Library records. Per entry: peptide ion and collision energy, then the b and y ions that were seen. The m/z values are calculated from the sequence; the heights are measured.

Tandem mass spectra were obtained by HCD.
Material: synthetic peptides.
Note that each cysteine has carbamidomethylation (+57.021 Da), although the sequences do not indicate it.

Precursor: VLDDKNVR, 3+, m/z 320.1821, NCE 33
175.12 88 y1
258.67 15 y4++
274.19 44 y2
316.18 27 y5++
373.69 23 y6++
388.23 100 y3
430.24 5 y7++
516.33 70 y4
631.35 48 y5
746.38 62 y6

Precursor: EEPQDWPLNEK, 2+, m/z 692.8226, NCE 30
147.11 3 y1
259.09 6 b2
276.16 5 y2
390.20 7 y3
503.28 2 y4
563.78 100 y9++
600.34 37 y5
786.41 18 y6
901.44 21 y7
1029.50 7 y8
1126.55 16 y9

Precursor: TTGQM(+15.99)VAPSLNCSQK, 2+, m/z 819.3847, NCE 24
147.11 2 y1
203.10 3 b2
275.17 1 y2
362.20 2 y3
388.18 6 b4
522.23 3 y4
535.22 8 b5
625.80 3 y11++
634.29 15 b6
636.28 6 y5
689.83 4 y12++
705.32 22 b7
718.34 10 y13++
749.36 3 y6
768.86 3 y14++
802.38 2 b8
836.39 3 y7
933.45 100 y8
1002.49 3 b10
1004.48 54 y9
1103.55 17 y10
1250.59 12 y11
1435.67 2 y13

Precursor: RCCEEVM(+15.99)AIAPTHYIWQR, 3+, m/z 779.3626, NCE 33
175.12 16 y1
303.18 3 y2
368.13 7 b5++
417.67 17 b6++
451.74 25 y6++
477.17 7 b3
489.26 14 y3
491.18 38 b7++
502.26 7 y7++
526.70 14 b8++
550.79 22 y8++
586.30 14 y9++
602.34 22 y4
606.21 12 b4
642.85 3 y10++
735.25 42 b5
765.40 42 y5
834.32 47 b6
902.46 21 y6
981.36 14 b7
1003.51 17 y7
1052.40 34 b8
1100.56 100 y8
1165.48 6 b9
1171.60 42 y9
1236.52 11 b10
1284.68 8 y10
1355.72 4 y11

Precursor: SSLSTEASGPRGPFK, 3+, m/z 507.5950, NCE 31
147.11 11 y1
175.07 16 b2
288.16 2 b3
375.19 2 b4
379.72 1 y7++
423.24 3 y8++
448.26 3 y4
458.75 12 y9++
523.27 15 y10++
573.80 36 y11++
604.36 2 y5
617.31 100 y12++
673.86 34 y13++
701.41 5 y6
717.37 7 y14++
758.43 10 y7
845.46 16 y8
916.50 14 y9
1045.54 5 y10

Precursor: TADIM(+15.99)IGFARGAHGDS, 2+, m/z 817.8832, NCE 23
288.12 7 b3
401.20 4 b4
415.16 8 y4
543.22 2 y6
548.24 6 b5
617.79 4 y12++
661.32 5 b6
674.33 18 y13++
679.34 22 b13++
699.32 2 y7
707.85 7 b14++
718.34 100 b7
731.84 14 y14++
765.36 22 b15++
767.36 2 y15++
770.35 5 y8
865.41 1 b8
917.42 3 y9
974.44 19 y10
1087.53 8 y11
1092.55 4 b10
1220.61 6 b12
1234.56 6 y12

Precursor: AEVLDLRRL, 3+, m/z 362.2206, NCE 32
201.09 22 b2
222.66 42 y3++
279.20 100 y4++
288.20 5 y2
336.71 23 y5++
393.25 19 y6++
442.79 69 y7++
444.30 3 y3
507.31 31 y8++
557.39 2 y4
672.42 5 y5

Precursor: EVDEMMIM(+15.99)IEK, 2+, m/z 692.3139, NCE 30
147.11 27 y1
229.12 29 b2
276.16 23 y2
344.15 10 b3
389.24 30 y3
473.19 11 b4
536.27 60 y4
604.23 7 b5
649.36 66 y5
735.27 2 b6
780.40 100 y6
911.44 73 y7
1040.48 29 y8
1155.51 100 y9

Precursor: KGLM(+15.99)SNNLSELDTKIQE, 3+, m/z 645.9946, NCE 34
148.06 29 y1
186.12 2 b2
223.63 2 b4++
276.12 9 y2
299.21 4 b3
324.16 2 b6++
367.19 2 y6++
381.18 29 b7++
389.20 8 y3
423.73 3 y7++
437.73 12 b8++
446.24 12 b4
481.24 5 b9++
517.30 14 y4
533.28 5 b5
618.35 26 y5
647.32 12 b6
733.37 34 y6
761.36 100 b7
846.46 18 y7
874.45 15 b8
961.48 6 b9
975.50 8 y8
1062.53 12 y9
1090.52 18 b10

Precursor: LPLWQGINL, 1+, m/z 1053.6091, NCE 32
211.14 71 b2
246.14 13 y2
324.23 58 b3
416.25 6 y4
510.31 56 b4
544.31 25 y5
638.37 71 b5
695.39 100 b6
730.39 18 y6
808.47 41 b7
922.51 25 b8
940.53 27 y8

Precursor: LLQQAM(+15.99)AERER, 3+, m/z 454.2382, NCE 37
175.12 100 y1
227.18 21 b2
230.63 16 y3++
304.16 18 y2
330.67 25 y5++
404.19 11 y6++
439.71 23 y7++
460.26 12 y3
503.74 20 y8++
529.28 4 b9++
567.77 34 y9++
589.31 4 y4
624.31 20 y10++
660.34 11 y5
772.40 4 b7
878.41 4 y7

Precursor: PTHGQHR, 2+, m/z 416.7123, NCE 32
175.12 30 y1
199.11 6 b2
312.18 8 y2
317.66 96 y5++
336.17 2 b3
368.19 31 y6++
440.24 9 y3
497.26 100 y4
521.25 1 b5
634.32 53 y5
658.31 1 b6
735.36 27 y6

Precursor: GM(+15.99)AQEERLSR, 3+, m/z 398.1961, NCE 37
175.12 34 y1
205.06 12 b2
262.15 24 y2
266.17 24 y4++
330.69 52 y5++
375.24 28 y3
395.21 21 y6++
459.24 27 y7++
494.76 100 y8++
789.42 2 y6